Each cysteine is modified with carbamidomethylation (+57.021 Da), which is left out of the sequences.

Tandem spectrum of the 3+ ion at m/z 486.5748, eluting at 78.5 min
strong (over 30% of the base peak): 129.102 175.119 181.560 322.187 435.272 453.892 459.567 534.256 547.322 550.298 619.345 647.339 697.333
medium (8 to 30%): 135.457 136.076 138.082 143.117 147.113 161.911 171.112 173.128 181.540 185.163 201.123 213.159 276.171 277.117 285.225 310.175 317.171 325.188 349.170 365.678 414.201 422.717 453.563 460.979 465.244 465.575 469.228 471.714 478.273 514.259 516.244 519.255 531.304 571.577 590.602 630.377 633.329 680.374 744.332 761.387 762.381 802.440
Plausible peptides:
1. KFEELNM(ox)DLFR, probability 99%
Mods: oxidation on M7
Chemical formula: C65H100N16O20S
Precursor mass error: +0.4 ppm
Share of listed intensity explained: 40%
Backbone bonds with an ion: 8 of 10
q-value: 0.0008
Organism: Mus musculus
Neutral mass: 1456.703 Da
Residues the ladder does not order: K1-F2
Fragment ions: 175.119 (y1), 276.171 (b2), 317.171 (y5-CH4SO^2+), 322.187 (y2), 349.170 (y5^2+), 435.272 (y3), 465.244 (parent-CH4SO^3+), 465.575 (parent-CH4SO^3+ isotope), 516.244 (b4-H2O), 534.256 (b4), 550.298 (y4), 619.345 (a5), 647.339 (b5), 697.333 (y5), 761.387 (b6)

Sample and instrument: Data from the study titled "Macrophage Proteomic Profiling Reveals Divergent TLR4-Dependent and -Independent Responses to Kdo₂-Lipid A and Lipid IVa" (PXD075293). The sample under study is from Mus musculus. Enzyme: trypsin. MS/MS on LTQ Orbitrap Elite, fragmentation by HCD.